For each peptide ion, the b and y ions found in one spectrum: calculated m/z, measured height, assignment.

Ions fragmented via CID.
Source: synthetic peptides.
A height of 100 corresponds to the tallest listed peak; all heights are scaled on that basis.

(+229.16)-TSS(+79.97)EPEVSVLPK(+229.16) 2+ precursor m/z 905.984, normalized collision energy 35
1435.692|1 = b11
1338.639|20 = b10
1226.719|11 = y9
1225.555|3 = b9
1126.487|1 = b8
1097.677|29 = y8
1039.455|8 = b7
1000.624|1 = y7
940.386|4 = b6
871.581|9 = y6
811.344|100 = b5
772.513|22 = y5
740.879|2 = y11++
714.291|7 = b4
697.362|1 = y10++
685.481|3 = y4
586.413|14 = y3
585.248|2 = b3
473.328|55 = y2
436.294|1 = y6++
418.250|2 = b2
376.276|14 = y1
331.218|2 = b1

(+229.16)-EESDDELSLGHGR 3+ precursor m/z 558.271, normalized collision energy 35
1134.500|3 = b8
1047.468|3 = b7
983.490|5 = y9
934.384|23 = b6
868.464|1 = y8
805.341|9 = b5
749.847|4 = b12++
739.421|5 = y7
721.336|11 = b11++
690.314|9 = b4
657.800|4 = y12++
626.337|28 = y6
593.278|3 = y11++
575.287|4 = b3
549.762|30 = y10++
539.305|24 = y5
492.249|100 = y9++
488.255|5 = b2
434.735|3 = y8++
426.221|45 = y4
370.214|9 = y7++
369.199|7 = y3
359.213|3 = b1
313.672|5 = y6++
270.156|3 = y5++
232.140|1 = y2
213.614|3 = y4++
185.103|1 = y3++
175.119|3 = y1

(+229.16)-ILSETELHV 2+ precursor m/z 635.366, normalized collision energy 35
1015.587|100 = b7
927.478|4 = y8
902.503|54 = b6
814.394|2 = y7
773.461|5 = b5
672.413|11 = b4
598.320|5 = y5
576.827|67 = b8++
543.370|2 = b3
497.272|1 = y4
456.338|4 = b2
368.229|10 = y3
343.254|4 = b1
255.145|23 = y2

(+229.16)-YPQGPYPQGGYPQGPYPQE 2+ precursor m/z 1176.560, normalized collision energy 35
1979.949|18 = b16
1959.887|7 = y18
1734.776|4 = y16
1719.833|5 = b14
1662.811|18 = b13
1437.700|97 = b11
1417.638|21 = y13
1274.637|4 = b10
1217.615|3 = b9
1192.527|3 = y11
1160.594|5 = b8
1135.505|3 = y10
1078.484|7 = y9
1032.535|1 = b7
935.482|28 = b6
915.421|100 = y8
690.309|18 = y6
675.366|2 = b4
633.288|4 = y5
618.345|4 = b3
393.234|5 = b1
373.172|8 = y3

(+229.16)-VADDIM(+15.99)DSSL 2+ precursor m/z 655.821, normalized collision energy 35
1092.508|100 = b8
1005.476|44 = b7
890.449|67 = b6
743.414|100 = b5
630.330|11 = b4
568.228|56 = y5
515.303|11 = b3
421.193|22 = y4
219.134|33 = y2

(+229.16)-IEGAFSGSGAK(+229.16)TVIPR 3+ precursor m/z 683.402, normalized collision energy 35
1301.774|5 = y11
1214.742|5 = y10
1157.720|2 = y9
1106.568|2 = b10
1070.688|5 = y8
978.509|5 = b8
942.630|5 = y6
937.543|34 = b15++
891.477|7 = b7
889.017|90 = b14++
853.475|100 = y15++
834.456|10 = b6
832.475|76 = b13++
788.954|85 = y14++
782.940|44 = b12++
760.443|15 = y13++
747.424|20 = b5
732.417|22 = b11++
724.925|22 = y12++
651.391|27 = y11++
607.875|17 = y10++
600.355|27 = b4
585.372|12 = y5
579.364|7 = y9++
535.848|12 = y8++
529.318|10 = b3
507.337|5 = y7++
484.324|5 = y4
472.297|29 = b2
471.819|5 = y6++
385.256|5 = y3
343.254|17 = b1
272.172|15 = y2

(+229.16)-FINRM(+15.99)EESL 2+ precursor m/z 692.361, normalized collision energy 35
626.813|100 = b8++
604.366|100 = b3
583.297|100 = b7++
518.776|50 = b6++

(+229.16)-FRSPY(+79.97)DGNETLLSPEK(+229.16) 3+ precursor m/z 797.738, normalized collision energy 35
1316.726|6 = y10
1075.481|6 = b6
1016.619|5 = y7
1008.469|3 = b15++
929.937|1 = y14++
915.571|7 = y6
895.422|20 = b13++
886.421|100 = y13++
851.906|65 = b12++
837.895|6 = y12++
802.487|6 = y5
738.822|11 = b10++
717.424|3 = b4
716.380|2 = y11++
689.403|61 = y4
688.298|16 = b9++
623.776|5 = b8++
620.372|3 = b3
602.371|78 = y3
566.755|1 = b7++
538.244|31 = b6++
533.340|4 = b2
505.318|3 = y2
480.731|1 = b5++
377.239|2 = b1
376.276|12 = y1
345.205|1 = y4++
301.689|2 = y3++

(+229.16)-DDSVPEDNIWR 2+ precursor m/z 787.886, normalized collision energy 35
1400.653|7 = b10
1230.575|13 = y10
1214.574|14 = b9
1115.548|51 = y9
1101.490|17 = b8
1028.516|10 = y8
987.447|75 = b7
929.448|62 = y7
872.420|16 = b6
832.395|2 = y6
743.377|6 = b5
703.352|22 = y5
646.325|59 = b4
588.325|100 = y4
547.256|30 = b3
474.282|7 = y3
460.224|56 = b2
361.198|2 = y2
345.197|15 = b1

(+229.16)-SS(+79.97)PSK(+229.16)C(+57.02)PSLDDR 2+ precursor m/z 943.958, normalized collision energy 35
1712.797|43 = b11
1597.770|63 = b10
1570.713|1 = y11
1482.743|11 = b9
1403.715|100 = y10
1306.662|1 = y9
1219.630|12 = y8
1185.574|14 = b6
1025.543|14 = b5
862.372|62 = y7
856.902|28 = b11++
799.388|16 = b10++
785.860|3 = y11++
741.875|4 = b9++
702.342|84 = y6
685.333|9 = b8++
668.285|1 = b4
653.835|1 = y9++
641.817|1 = b7++
610.319|1 = y8++
605.289|3 = y5
518.257|3 = y4
484.201|16 = b2
405.173|3 = y3
317.202|4 = b1
290.146|33 = y2

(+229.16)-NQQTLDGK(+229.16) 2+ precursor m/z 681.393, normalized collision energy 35
1018.573|4 = y7
986.510|2 = b7
929.489|93 = b6
890.514|6 = y6
814.462|9 = b5
762.456|13 = y5
701.378|8 = b4
661.408|10 = y4
600.330|15 = b3
548.324|12 = y3
509.790|2 = y7++
472.272|9 = b2
433.297|100 = y2
376.276|6 = y1
344.213|8 = b1

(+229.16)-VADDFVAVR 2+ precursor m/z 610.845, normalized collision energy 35
1046.572|24 = b8
947.504|28 = b7
892.452|28 = y8
876.466|16 = b6
821.415|9 = y7
777.398|26 = b5
706.388|51 = y6
630.330|91 = b4
591.361|100 = y5
515.303|61 = b3
446.730|2 = y8++
444.293|9 = y4
400.276|9 = b2
345.224|4 = y3
329.239|16 = b1
274.187|3 = y2
175.119|7 = y1